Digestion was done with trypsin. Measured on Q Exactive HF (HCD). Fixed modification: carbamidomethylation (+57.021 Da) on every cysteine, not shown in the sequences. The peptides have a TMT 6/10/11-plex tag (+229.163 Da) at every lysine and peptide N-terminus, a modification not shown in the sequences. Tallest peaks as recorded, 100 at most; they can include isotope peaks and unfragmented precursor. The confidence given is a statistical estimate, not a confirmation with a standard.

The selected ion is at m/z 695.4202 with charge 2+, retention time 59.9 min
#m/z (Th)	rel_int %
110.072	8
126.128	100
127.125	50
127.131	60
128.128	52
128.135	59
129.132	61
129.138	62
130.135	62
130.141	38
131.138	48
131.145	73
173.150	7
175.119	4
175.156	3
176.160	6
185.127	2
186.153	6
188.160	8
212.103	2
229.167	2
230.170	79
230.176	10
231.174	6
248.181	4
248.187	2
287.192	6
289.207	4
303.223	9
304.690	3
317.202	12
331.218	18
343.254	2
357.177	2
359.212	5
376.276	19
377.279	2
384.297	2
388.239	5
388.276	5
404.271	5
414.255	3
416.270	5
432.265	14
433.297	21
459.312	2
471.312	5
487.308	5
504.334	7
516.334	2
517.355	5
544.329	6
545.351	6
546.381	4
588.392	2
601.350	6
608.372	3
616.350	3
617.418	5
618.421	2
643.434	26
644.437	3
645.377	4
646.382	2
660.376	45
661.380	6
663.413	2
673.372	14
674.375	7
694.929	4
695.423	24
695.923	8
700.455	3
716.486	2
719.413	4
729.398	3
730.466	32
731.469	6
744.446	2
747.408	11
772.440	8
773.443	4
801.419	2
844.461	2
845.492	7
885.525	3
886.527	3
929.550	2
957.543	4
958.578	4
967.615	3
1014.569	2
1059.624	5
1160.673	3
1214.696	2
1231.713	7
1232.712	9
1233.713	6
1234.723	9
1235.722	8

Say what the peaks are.
376.276 → y1
433.297 → y2
546.381 → y3
643.434 → y4
730.466 → y5
845.492 → y6
958.578 → y7
1059.624 → y8
331.218 → b1
432.265 → b2
545.351 → b3
660.376 → b4
747.408 → b5
844.461 → b6
957.543 → b7
1014.569 → b8
416.270 → y2-NH3
414.255 → b2-H2O
729.398 → b5-H2O
303.223 → a1
404.271 → a2
517.355 → a3
719.413 → a5
929.550 → a7
695.423 → precursor²⁺
230.170 → whole tag
126.128 → reporter
127.125 → reporter
127.131 → reporter
128.128 → reporter
128.135 → reporter
129.132 → reporter
129.138 → reporter
130.135 → reporter
130.141 → reporter
131.138 → reporter
131.145 → reporter
231.174 → whole tag+i
377.279 → y1+i
644.437 → y4+i
661.380 → b4+i
695.923 → precursor²⁺+i
731.469 → y5+i

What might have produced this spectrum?
TTLDSPLGK
Conf.: high